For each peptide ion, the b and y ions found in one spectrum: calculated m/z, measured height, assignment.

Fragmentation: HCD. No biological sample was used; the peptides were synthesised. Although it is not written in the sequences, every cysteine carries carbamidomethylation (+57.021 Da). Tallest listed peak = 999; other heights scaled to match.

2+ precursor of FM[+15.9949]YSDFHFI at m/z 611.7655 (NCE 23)
279.170	70	y2
295.111	515	b2
416.229	63	y3
458.174	103	b3
472.684	138	b7(2+)
538.231	121	y8(2+)
545.206	23	b4
546.218	166	b8(2+)
563.298	103	y4
660.233	57	b5
678.325	66	y5
765.357	205	y6
807.302	24	b6
928.420	999	y7
944.361	85	b7
1075.455	79	y8

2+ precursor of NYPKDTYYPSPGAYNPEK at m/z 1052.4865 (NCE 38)
147.113	245	y1
276.155	168	y2
278.114	200	b2
373.208	999	y3
375.166	143	b3
487.251	362	y4
615.277	63	b10(2+)
618.288	58	b5
650.314	166	y5
721.352	82	y6
778.373	50	y7
865.407	79	y15(2+)
875.426	866	y8
882.399	60	b7
962.458	136	y9
1059.510	726	y10
1222.574	173	y11
1454.659	59	b13

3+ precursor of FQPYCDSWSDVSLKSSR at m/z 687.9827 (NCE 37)
175.119	165	y1
239.143	19	y4(2+)
262.151	103	y2
276.134	476	b2
295.685	25	y5(2+)
339.201	96	y6(2+)
349.183	427	y3
373.187	11	b3
388.735	87	y7(2+)
446.248	17	y8(2+)
477.278	454	y4
489.764	67	y9(2+)
582.804	46	y10(2+)
590.362	276	y5
626.320	96	y11(2+)
677.394	815	y6
683.833	61	y12(2+)
763.849	140	y13(2+)
776.462	699	y7
845.380	71	y14(2+)
891.489	417	y8
893.907	76	y15(2+)
978.521	999	y9
1164.601	369	y10
1251.633	447	y11
1366.660	343	y12
1526.690	284	y13
1689.754	66	y14

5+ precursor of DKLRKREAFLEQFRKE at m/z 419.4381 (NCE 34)
148.060	976	y1
257.161	114	b4(2+)
276.155	158	y2
290.166	56	y4(2+)
333.202	93	b8(3+)
354.195	98	y5(2+)
357.213	52	b3
382.224	276	b9(3+)
418.717	89	y6(2+)
475.259	75	y7(2+)
499.299	250	b8(2+)
572.833	999	b9(2+)
579.325	578	y4
629.375	214	b10(2+)
693.896	124	b11(2+)
707.383	344	y5
836.426	128	y6

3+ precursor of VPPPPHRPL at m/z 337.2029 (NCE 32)
132.102	11	y1
197.128	44	b2
229.155	59	y2
261.661	175	y4(2+)
310.187	495	y5(2+)
358.714	821	y6(2+)
385.256	107	y3
391.227	95	b7(2+)
407.240	260	y7(2+)
455.767	12	y8(2+)
522.315	267	y4
619.367	999	y5
716.420	702	y6
813.473	122	y7

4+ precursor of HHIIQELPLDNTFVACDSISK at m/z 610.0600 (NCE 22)
234.145	43	y2
315.180	51	b5(2+)
379.701	514	b6(2+)
388.209	31	b3
390.681	180	y7(2+)
434.261	32	y4
436.243	541	b7(2+)
440.216	198	y8(2+)
471.249	142	b12(3+)
484.769	41	b8(2+)
501.293	83	b4
513.750	89	y9(2+)
549.288	45	y5
553.295	48	b14(3+)
655.846	58	b11(2+)
706.370	687	b12(2+)
709.319	349	y6
758.394	537	b6
779.904	252	b13(2+)
780.356	999	y7
783.877	828	y14(2+)
829.438	41	b14(2+)
871.478	322	b7
879.424	833	y8
1026.492	195	y9

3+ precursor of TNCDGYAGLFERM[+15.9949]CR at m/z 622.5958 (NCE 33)
175.119	57	y1
216.098	371	b2
319.647	35	y4(2+)
335.150	18	y2
376.129	45	b3
384.168	8	y5(2+)
457.702	24	y6(2+)
482.185	11	y3
491.155	12	b4
514.244	22	y7(2+)
542.755	246	y8(2+)
578.273	483	y9(2+)
638.286	23	y4
659.805	184	y10(2+)
688.316	999	y11(2+)
745.829	569	y12(2+)
825.845	735	y13(2+)
882.866	66	y14(2+)

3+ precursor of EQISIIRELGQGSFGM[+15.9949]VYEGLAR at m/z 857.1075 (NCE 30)
175.119	315	y1
258.108	767	b2
416.262	364	y4
545.304	320	y5
708.367	999	y6
807.436	580	y7
808.426	224	b15(2+)
954.471	223	y8
1000.007	265	y18(2+)
1011.493	712	y9
1056.549	181	y19(2+)
1082.620	237	b9
1100.065	874	y20(2+)
1156.607	660	y21(2+)
1302.615	178	y12
1411.754	194	b13

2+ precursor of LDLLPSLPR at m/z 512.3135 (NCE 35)
175.119	57	y1
229.118	202	b2
272.172	28	y2
285.174	111	y5(2+)
341.716	12	y6(2+)
342.202	318	b3
385.256	12	y3
455.286	10	b4
472.288	37	y4
569.341	999	y5
682.425	109	y6
795.509	81	y7
910.536	48	y8